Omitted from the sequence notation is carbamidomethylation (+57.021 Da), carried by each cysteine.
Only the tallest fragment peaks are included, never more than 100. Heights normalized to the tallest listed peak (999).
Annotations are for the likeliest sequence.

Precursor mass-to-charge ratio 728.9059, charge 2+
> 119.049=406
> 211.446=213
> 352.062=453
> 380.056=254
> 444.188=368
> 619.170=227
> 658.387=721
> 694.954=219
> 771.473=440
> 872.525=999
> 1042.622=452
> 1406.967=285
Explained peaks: 658.387 (y6); 771.473 (y7); 872.525 (y8); 1042.622 (y10)
Peptide: DGLEGLTIGLLAER
Posterior probability: 0.90
PTMs: none
Elemental formula: C63H109N17O22
Mass error: +2.7 ppm
Bond coverage: 4 of 13
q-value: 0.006
Source protein: Transcriptional regulator, TetR family (BTH_I0563, Q2T129)
Residues: 22-35
Organism: Burkholderia thailandensis
Precursor neutral mass: 1455.797 Da
Residues the ladder does not order: D1-E4, G5-L6, G9-R14

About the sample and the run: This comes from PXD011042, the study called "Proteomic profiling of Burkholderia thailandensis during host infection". Organisms in this study: Homo sapiens and Burkholderia thailandensis. Experimental condition: extract: total lysate (input); fraction: gel band 9. Digestion of the proteins employed trypsin. The instrument was Q Exactive.